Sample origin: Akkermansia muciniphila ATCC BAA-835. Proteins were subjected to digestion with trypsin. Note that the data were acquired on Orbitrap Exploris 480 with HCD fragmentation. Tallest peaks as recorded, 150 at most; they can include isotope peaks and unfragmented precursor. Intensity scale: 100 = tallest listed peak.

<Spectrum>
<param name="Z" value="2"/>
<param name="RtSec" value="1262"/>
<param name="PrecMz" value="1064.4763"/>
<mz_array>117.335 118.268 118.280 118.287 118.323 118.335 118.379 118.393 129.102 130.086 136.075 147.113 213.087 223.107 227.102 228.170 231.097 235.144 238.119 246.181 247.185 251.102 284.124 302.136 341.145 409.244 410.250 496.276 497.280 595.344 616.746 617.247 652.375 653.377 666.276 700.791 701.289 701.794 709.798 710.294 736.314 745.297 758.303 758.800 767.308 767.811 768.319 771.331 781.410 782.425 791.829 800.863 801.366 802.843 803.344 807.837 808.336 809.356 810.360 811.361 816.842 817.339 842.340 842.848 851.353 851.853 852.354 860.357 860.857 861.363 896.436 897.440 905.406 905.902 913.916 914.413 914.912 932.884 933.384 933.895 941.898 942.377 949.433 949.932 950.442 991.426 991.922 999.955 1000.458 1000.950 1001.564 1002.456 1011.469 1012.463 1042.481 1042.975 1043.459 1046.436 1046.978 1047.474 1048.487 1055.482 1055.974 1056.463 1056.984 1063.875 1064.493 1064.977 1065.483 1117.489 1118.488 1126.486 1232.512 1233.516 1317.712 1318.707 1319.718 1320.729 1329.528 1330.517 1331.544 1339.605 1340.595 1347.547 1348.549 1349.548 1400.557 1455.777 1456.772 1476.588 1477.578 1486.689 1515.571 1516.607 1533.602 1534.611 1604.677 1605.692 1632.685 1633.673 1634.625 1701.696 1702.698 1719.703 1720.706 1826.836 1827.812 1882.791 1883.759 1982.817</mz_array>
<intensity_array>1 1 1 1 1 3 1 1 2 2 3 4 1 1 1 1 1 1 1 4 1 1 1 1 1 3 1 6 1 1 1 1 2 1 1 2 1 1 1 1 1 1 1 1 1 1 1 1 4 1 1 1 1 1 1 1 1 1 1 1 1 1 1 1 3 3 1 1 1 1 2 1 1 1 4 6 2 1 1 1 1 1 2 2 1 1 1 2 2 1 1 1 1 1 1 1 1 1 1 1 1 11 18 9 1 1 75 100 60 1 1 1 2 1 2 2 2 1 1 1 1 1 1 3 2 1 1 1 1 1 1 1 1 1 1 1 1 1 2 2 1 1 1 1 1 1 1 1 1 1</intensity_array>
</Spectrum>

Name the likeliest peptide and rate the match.
ETAPENFGRDDDEGVSYVK
How sure: near certain

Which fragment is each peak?
147.11 (y1+) | 246.18 (y2+) | 409.24 (y3+) | 496.28 (y4+) | 595.34 (y5+) | 652.38 (y6+) | 781.41 (y7+) | 896.44 (y8+) | 1011.47 (y9+) | 1126.49 (y10+) | 1339.61 (y12+) | 1486.69 (y13+) | 800.86 (y14++) | 1826.84 (y16+) | 913.92 (y16++) | 949.43 (y17++) | 999.96 (y18++) | 231.10 (b2+) | 302.14 (b3+) | 1002.46 (b9+) | 1117.49 (b10+) | 1232.51 (b11+) | 1347.55 (b12+) | 1476.59 (b13+) | 1533.60 (b14+) | 767.31 (b14++) | 1632.69 (b15+) | 816.84 (b15++) | 1719.70 (b16+) | 860.36 (b16++) | 1882.79 (b17+) | 941.90 (b17++) | 991.43 (b18++) | 129.10 (y1-H2O+) | 130.09 (y1-NH3+) | 228.17 (y2-H2O+) | 905.41 (y16-NH3++) | 213.09 (b2-H2O+) | 284.12 (b3-H2O+) | 771.33 (b7-H2O+) | 1329.53 (b12-H2O+) | 758.30 (b14-H2O++) | 758.80 (b14-NH3++) | 807.84 (b15-H2O++) | 1701.70 (b16-H2O+) | 851.35 (b16-H2O++) | 851.85 (b16-NH3++) | 932.88 (b17-H2O++) | 933.38 (b17-NH3++) | 1604.68 (a15+) | 1055.48 (p-H2O++) | 1055.97 (p-NH3++) | 223.11 (int(SY-CO)) | 227.10 (int(PE)) | 251.10 (int(SY)) | 341.15 (int(PEN)) | 136.08 (Imm-Y) | 247.19 (y2+ iso1) | 410.25 (y3+ iso1) | 497.28 (y4+ iso1) | 653.38 (y6+ iso1) | 767.81 (b14++ iso1) | 768.32 (b14++ iso2) | 801.37 (y14++ iso1) | 808.34 (b15-H2O++ iso1) | 817.34 (b15++ iso1) | 852.35 (b16-NH3++ iso1) | 860.86 (b16++ iso1) | 861.36 (b16++ iso2) | 897.44 (y8+ iso1) | 905.90 (y16-NH3++ iso1) | 914.41 (y16++ iso1) | 914.91 (y16++ iso2) | 949.93 (y17++ iso1) | 950.44 (y17++ iso2) | 991.92 (b18++ iso1) | 1000.46 (y18++ iso1) | 1118.49 (b10+ iso1) | 1233.52 (b11+ iso1) | 1348.55 (b12+ iso1) | 1349.55 (b12+ iso2) | 1534.61 (b14+ iso1) | 1605.69 (a15+ iso1) | 1702.70 (b16-H2O+ iso1) | 1720.71 (b16+ iso1)